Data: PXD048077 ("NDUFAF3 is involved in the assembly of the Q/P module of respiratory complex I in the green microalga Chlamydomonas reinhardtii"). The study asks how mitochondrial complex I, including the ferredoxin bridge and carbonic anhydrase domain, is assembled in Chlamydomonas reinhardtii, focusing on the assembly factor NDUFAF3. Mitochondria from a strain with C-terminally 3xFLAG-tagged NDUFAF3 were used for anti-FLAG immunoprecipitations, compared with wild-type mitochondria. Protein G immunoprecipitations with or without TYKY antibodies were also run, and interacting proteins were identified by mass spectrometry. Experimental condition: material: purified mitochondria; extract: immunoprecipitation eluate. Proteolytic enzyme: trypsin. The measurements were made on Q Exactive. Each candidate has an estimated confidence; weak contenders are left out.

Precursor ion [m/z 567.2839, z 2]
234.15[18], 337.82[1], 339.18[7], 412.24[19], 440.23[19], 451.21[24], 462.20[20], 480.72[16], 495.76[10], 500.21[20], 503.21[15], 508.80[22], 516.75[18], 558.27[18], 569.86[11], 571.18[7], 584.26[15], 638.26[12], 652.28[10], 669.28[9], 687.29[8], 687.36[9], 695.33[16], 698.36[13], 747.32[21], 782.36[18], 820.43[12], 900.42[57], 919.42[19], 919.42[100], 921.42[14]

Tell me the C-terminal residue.
Lysine, symbol K.

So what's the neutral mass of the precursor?
1132.553 Da, obtained as 2 × (m/z − 1.00728).

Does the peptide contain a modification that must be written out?
Modifications to report: none.

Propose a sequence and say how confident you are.
1) TLHSQFADSK - 99%

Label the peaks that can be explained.
y2 = 234.15; y8-H2O^2 = 451.21; y9^2 = 516.75; parent-H2O^2 = 558.27; y6 = 695.33; y7 = 782.36; b8 = 900.42; y8 = 919.42

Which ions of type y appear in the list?
y2, y6, y7, y8 and y9.

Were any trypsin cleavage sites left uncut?
Count: 0.

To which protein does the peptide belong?
3-hydroxybutyryl-CoA dehydrogenase (CHLRE_12g534350v5, A0A2K3D509), residues 247 to 256.